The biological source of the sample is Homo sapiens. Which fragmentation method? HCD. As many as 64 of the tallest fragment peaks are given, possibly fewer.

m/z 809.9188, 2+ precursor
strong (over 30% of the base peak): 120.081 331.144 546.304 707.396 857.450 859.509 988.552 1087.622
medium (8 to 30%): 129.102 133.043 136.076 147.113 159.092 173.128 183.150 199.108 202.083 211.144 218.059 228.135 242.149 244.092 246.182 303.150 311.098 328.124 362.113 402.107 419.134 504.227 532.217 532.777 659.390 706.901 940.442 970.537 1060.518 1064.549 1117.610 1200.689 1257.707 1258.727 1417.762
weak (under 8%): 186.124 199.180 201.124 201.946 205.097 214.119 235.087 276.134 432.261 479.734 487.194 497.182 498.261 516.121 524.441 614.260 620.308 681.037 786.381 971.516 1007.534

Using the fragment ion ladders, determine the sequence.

For precursor m/z 809.9188 and charge 2+: neutral mass 1617.823 Da.

Reading from the C-terminal end, the y series starts at water plus a proton (19.018):
y1 147.113: +128.095 = K
y2 246.182: +99.069 = V
y3 432.261: +186.079 = W
y4 546.304: +114.043 = N
y5 659.390: +113.086 = L/I
y7 859.509: +200.119 = maybe L/I + S, or T + V; order not shown
y8 988.552: +129.043 = E
y9 1087.622: +99.070 = V
y10 1200.689: +113.067 = L/I
y11 1257.707: +57.018 = G
From: last y ion; to: whole peptide (MH+); difference: 361.12 = an unresolved gap

Reading the b ions from the N-terminus, with a proton (1.007) as the start:
b2 202.083: +201.076 = maybe N + S; order not shown
b3 362.113: +160.030 = C(+57.02)
b4 419.134: +57.021 = G
b5 532.217: +113.083 = L/I

That gives [201.076]C[Carbamidomethyl]GLVE[200.119]LNWVK; these steps do not settle the rest. Any L could be I.

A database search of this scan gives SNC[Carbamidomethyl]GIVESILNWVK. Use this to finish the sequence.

SN weighs 201.075, for the gap of 201.076.
SI weighs 200.116, for the gap of 200.119.
Peptide mass: 1617.818 Da (calculated).

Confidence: 99%
Fragment annotation: 147.113: y1, 246.182: y2, 432.261: y3, 546.304: y4, 659.390: y5, 859.509: y7, 988.552: y8, 1087.622: y9, 1200.689: y10, 1257.707: y11, 1417.762: y12, 202.083: b2, 362.113: b3, 419.134: b4, 532.217: b5, 129.102: y1-18, 970.537: y8-18, 971.516: y8-17, 402.107: b4-17, 614.260: b6-17, 504.227: a5, 173.128: internal-SI-28, 201.124: internal-SI, 218.059: internal-C[Carbamidomethyl]G, 228.135: internal-LN, 331.144: internal-C[Carbamidomethyl]GI, 133.043: imm C(cam), 159.092: imm W